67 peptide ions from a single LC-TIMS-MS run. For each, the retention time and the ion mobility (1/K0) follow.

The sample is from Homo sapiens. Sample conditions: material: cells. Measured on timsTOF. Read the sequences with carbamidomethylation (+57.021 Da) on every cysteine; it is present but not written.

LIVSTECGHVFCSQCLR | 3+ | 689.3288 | 41.4 min | 0.880
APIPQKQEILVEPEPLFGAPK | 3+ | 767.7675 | 60.8 min | 0.949
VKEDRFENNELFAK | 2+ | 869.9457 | 25.9 min | 1.090
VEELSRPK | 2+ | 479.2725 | 30.1 min | 0.842
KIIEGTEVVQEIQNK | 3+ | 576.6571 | 37.1 min | 0.873
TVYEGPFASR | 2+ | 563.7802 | 33.9 min | 0.891
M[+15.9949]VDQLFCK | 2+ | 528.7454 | 29.8 min | 0.858
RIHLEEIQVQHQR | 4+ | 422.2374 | 17.8 min | 0.766
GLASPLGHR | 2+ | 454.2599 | 15.9 min | 0.814
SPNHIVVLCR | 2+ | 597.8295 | 22.5 min | 0.925
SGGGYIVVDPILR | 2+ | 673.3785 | 61.0 min | 0.971
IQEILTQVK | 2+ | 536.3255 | 34.3 min | 0.897
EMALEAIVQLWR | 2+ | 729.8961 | 88.3 min | 0.973
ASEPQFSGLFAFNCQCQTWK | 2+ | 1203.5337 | 75.1 min | 1.273
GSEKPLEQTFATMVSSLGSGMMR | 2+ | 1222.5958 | 83.1 min | 1.329
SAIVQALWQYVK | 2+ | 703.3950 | 79.0 min | 1.014
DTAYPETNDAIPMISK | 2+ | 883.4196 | 51.0 min | 1.119
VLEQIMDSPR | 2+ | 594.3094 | 36.2 min | 0.955
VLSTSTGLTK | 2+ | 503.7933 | 18.0 min | 0.855
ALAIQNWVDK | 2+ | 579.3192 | 51.7 min | 0.917
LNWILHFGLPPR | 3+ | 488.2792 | 74.8 min | 0.828
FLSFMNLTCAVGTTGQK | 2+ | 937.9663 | 76.0 min | 1.155
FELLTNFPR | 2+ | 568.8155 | 64.3 min | 0.904
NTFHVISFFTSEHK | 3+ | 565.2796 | 51.8 min | 0.846
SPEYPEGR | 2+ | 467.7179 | 9.2 min | 0.830
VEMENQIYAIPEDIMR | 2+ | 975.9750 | 73.5 min | 1.164
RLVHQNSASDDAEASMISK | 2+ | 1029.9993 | 14.3 min | 1.198
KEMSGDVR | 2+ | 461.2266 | 7.2 min | 0.791
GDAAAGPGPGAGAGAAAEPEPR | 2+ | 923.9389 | 17.6 min | 1.097
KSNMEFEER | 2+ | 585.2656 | 10.8 min | 0.919
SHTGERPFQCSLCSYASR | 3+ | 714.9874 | 25.5 min | 0.885
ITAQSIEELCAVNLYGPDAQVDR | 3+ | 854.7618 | 69.3 min | 1.024
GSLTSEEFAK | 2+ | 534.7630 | 22.5 min | 0.866
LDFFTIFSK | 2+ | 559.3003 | 83.7 min | 0.885
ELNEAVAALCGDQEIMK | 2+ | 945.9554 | 57.4 min | 1.179
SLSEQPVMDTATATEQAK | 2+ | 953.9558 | 32.2 min | 1.132
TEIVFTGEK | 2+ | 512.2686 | 29.3 min | 0.835
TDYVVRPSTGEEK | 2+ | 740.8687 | 14.3 min | 1.017
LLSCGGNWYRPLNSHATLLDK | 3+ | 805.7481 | 49.5 min | 1.021
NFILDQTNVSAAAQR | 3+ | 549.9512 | 46.2 min | 0.852
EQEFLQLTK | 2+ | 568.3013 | 42.4 min | 0.906
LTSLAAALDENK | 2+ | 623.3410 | 43.7 min | 0.937
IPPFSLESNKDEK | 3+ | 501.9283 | 35.3 min | 0.840
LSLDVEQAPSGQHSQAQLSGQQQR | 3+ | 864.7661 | 31.2 min | 0.970
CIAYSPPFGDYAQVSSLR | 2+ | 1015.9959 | 65.2 min | 1.175
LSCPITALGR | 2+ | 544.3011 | 38.4 min | 0.872
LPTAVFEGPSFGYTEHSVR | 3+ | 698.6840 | 55.8 min | 0.960
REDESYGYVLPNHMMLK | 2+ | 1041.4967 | 46.0 min | 1.206
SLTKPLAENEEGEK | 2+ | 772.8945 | 13.4 min | 1.007
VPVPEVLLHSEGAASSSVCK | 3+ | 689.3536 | 49.7 min | 0.893
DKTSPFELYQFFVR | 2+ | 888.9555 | 82.1 min | 1.122
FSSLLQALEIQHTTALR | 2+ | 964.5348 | 69.5 min | 1.242
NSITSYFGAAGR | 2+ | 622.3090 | 44.7 min | 0.918
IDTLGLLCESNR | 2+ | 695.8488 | 53.0 min | 0.988
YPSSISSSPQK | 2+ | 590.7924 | 13.0 min | 0.912
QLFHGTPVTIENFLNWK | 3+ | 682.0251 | 79.7 min | 0.963
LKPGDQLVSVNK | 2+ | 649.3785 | 22.3 min | 0.978
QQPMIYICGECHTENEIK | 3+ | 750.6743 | 38.4 min | 0.999
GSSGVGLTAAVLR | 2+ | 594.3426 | 44.5 min | 0.975
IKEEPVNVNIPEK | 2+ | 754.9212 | 28.6 min | 1.028
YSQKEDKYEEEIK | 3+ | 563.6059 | 10.2 min | 0.859
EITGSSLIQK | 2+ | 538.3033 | 27.2 min | 0.875
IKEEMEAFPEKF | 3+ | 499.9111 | 44.0 min | 0.782
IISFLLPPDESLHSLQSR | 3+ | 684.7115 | 71.7 min | 0.918
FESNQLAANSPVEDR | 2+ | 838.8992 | 29.6 min | 1.076
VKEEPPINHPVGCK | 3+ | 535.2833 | 10.1 min | 0.882
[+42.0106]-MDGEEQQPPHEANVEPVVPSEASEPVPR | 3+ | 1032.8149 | 49.0 min | 1.098